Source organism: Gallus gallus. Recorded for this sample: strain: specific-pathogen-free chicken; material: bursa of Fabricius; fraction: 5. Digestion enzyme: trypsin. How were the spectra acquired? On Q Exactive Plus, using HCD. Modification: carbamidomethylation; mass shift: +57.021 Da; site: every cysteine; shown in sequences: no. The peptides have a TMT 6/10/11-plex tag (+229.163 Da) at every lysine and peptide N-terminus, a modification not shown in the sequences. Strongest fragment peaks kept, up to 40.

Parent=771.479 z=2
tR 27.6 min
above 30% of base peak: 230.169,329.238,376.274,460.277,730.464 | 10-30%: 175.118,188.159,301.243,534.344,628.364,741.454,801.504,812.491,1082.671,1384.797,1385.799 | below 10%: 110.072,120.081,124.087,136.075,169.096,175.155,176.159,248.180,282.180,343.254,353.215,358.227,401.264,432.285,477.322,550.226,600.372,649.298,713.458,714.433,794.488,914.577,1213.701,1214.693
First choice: VMPALAPVGTK (prob. 0.99)
Modified residues: only the fixed ones
Intensity explained: 78%
Annotated peaks: 230.17 = cleaved tag, 329.24 = b1+, 730.46 = y5+, 460.28 = b2+, 376.27 = y1+, 301.24 = a1+, 1082.67 = y9+, 534.34 = y3+, 741.45 = b5+, 812.49 = b6+, 801.50 = y6+, 628.36 = b4+, 432.29 = a2+, 1213.70 = y10+, 282.18 = internal PAL, 477.32 = y2+, 169.10 = internal PA, 713.46 = a5+, 353.22 = internal PALA, 794.49 = b6-H2O+, 914.58 = y7+, 600.37 = a4+